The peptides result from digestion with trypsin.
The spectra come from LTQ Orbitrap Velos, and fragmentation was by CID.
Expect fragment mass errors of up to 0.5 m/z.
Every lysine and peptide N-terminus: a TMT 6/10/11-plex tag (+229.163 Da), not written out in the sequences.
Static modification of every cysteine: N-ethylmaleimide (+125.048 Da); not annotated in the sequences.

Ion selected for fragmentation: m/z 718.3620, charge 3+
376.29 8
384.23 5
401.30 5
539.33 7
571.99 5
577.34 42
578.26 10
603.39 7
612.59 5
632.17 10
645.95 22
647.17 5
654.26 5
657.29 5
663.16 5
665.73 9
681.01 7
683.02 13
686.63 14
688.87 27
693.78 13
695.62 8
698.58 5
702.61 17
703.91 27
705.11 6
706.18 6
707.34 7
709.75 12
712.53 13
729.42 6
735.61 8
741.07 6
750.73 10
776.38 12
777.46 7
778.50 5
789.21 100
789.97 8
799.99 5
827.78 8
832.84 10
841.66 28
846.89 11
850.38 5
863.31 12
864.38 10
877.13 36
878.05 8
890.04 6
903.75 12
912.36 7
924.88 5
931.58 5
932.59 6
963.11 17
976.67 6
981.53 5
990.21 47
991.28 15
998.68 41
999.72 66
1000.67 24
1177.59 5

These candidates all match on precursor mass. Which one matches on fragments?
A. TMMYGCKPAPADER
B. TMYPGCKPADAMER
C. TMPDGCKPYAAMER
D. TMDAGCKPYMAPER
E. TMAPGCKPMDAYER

TMDAGCKPYMAPER, option D. Looking at matched b and y ions, we get 4 for A, 5 for B, 6 for C, 13 for D and 4 for E.

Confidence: secure, 98%
Peak annotations:
  401.30 y3
  577.34 b3
  578.26 b3 isotope
  603.39 y5
  645.95 b7++
  712.53 parent-H2O+++
  776.38 b9++
  789.21 y11++
  841.66 b10++
  846.89 y12++
  863.31 y7
  877.13 b11++
  990.21 b13++